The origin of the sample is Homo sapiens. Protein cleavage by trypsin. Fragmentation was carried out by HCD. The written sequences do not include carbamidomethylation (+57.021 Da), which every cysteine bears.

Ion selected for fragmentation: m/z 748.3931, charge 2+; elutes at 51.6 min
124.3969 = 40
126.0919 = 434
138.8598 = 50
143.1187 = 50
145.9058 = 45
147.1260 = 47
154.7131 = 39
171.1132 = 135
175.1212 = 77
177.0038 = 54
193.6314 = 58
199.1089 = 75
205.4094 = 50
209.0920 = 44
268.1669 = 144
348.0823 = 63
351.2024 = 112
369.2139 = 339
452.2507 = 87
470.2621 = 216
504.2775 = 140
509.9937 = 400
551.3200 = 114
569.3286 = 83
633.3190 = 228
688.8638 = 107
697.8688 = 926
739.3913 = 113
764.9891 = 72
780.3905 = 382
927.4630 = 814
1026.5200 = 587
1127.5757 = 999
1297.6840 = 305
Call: TPK[Acetyl]TVFFESLER
Reliability: low
Other possibilities: [Acetyl]-TPKTVFFESLER (very low)
Fragment assignments for the leading candidate:
126.0919 → K(ac)-NH3 immonium
143.1187 → K(ac) immonium
171.1132 → a(2)+
175.1212 → y(1)+
199.1089 → b(2)+
268.1669 → int. PK[Acetyl]
351.2024 → b(3)-H2O+
369.2139 → b(3)+
452.2507 → b(4)-H2O+
470.2621 → b(4)+
504.2775 → y(4)+
551.3200 → b(5)-H2O+
569.3286 → b(5)+
633.3190 → y(5)+
688.8638 → y(11)-H2O++
697.8688 → y(11)++
739.3913 → prec-H2O++
780.3905 → y(6)+
927.4630 → y(7)+
1026.5200 → y(8)+
1127.5757 → y(9)+
1297.6840 → y(10)+